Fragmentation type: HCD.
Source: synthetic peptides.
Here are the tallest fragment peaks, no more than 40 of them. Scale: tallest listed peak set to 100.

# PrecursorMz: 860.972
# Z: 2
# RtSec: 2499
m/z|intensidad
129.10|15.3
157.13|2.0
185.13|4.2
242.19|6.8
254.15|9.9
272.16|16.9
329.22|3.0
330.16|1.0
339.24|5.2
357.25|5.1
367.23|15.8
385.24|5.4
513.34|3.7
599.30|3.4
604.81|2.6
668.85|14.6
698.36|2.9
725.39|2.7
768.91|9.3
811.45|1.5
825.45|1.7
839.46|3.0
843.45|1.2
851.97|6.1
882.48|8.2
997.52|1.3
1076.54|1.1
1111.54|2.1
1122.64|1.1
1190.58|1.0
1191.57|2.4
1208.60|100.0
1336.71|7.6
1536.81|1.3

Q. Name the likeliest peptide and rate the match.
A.
1) ALSLKPNDALVYNFR [secure]

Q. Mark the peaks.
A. 157.13 (a2); 185.13 (b2); 242.19 (int LK); 254.15 (b3-H2O); 272.16 (b3); 329.22 (int SLK); 339.24 (int LKP); 357.25 (a4); 367.23 (b4-H2O); 385.24 (b4); 513.34 (b5); 599.30 (y4); 604.81 (y10²⁺); 668.85 (y11²⁺); 698.36 (y5); 725.39 (y12²⁺); 768.91 (y13²⁺); 811.45 (y6); 825.45 (y14²⁺); 839.46 (b8); 851.97 (p-H2O²⁺); 882.48 (y7); 1111.54 (y9); 1122.64 (b11); 1191.57 (y10-NH3); 1208.60 (y10); 1336.71 (y11); 1536.81 (y13)

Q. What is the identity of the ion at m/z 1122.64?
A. m/z 1122.64: b11, the first 11 residues (ALSLKPNDALV), charge 1+.

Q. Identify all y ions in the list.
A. y4, y5, y6, y7, y9, y10, y11, y12, y13 and y14.

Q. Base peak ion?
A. Ion: y10. m/z: 1208.60. Corresponds to the last 10 residues (PNDALVYNFR), charge 1+.